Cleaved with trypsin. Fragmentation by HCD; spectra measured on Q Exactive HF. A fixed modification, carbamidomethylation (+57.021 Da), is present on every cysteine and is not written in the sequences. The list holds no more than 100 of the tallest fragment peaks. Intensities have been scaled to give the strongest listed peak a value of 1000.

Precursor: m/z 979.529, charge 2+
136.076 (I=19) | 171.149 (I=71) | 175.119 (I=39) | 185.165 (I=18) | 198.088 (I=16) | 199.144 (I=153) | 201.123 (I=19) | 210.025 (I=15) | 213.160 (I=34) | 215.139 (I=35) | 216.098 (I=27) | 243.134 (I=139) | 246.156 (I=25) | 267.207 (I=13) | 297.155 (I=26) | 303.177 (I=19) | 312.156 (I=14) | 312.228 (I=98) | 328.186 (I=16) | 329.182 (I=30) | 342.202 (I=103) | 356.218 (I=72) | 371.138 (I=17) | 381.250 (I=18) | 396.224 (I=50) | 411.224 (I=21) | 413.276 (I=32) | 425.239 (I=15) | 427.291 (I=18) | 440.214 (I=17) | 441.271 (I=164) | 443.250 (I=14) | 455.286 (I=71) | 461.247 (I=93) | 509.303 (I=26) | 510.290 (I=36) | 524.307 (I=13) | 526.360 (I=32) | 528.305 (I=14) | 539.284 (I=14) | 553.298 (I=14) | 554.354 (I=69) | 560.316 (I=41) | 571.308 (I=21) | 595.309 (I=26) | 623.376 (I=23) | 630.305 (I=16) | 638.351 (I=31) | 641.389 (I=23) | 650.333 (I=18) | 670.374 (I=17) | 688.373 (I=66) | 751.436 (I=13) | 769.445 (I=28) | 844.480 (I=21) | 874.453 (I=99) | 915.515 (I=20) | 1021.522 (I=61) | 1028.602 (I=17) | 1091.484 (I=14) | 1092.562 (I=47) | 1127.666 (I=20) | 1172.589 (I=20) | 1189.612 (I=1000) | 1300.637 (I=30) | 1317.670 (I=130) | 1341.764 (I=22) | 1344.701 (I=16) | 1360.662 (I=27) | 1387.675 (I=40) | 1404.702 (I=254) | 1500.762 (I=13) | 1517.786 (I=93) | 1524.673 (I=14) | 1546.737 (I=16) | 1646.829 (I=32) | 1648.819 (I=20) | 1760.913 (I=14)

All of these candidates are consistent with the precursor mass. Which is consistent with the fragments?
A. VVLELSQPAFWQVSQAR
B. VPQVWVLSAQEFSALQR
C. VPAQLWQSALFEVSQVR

(A)
For the b and y ions, the match counts are 20 for A, 2 for B and 3 for C.

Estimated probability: 99%
Explained peaks: 1189.612 is y10 | 1404.702 is y12 | 441.271 is b4 | 199.144 is b2 | 243.134 is internal-LE | 1317.670 is y11 | 342.202 is internal-VLE | 874.453 is y7 | 312.228 is b3 | 461.247 is y4 | 1517.786 is y13 | 356.218 is internal-LEL | 171.149 is a2 | 455.286 is internal-VLEL | 554.354 is b5 | 688.373 is y6 | 1021.522 is y8 | 1092.562 is y9 | 560.316 is y5 | 1387.675 is y12-NH3 | 175.119 is y1 | 215.139 is internal-LE-CO | 213.160 is internal-VL | 413.276 is a4 | 1646.829 is y14 | 526.360 is a5 | 1300.637 is y11-NH3 | 329.182 is internal-LSQ | 769.445 is b7 | 216.098 is internal-SQ | 297.155 is internal-QPA | 595.309 is y10++ | 246.156 is y2 | 623.376 is b6-H2O | 641.389 is b6 | 1172.589 is y10-NH3 | 201.123 is internal-LS | 650.333 is y11-H2O++ | 185.165 is internal-VL-CO | 630.305 is internal-PAFWQ | 198.088 is internal-SQ-H2O | 443.250 is internal-LELS | 751.436 is b7-H2O | 1500.762 is y13-NH3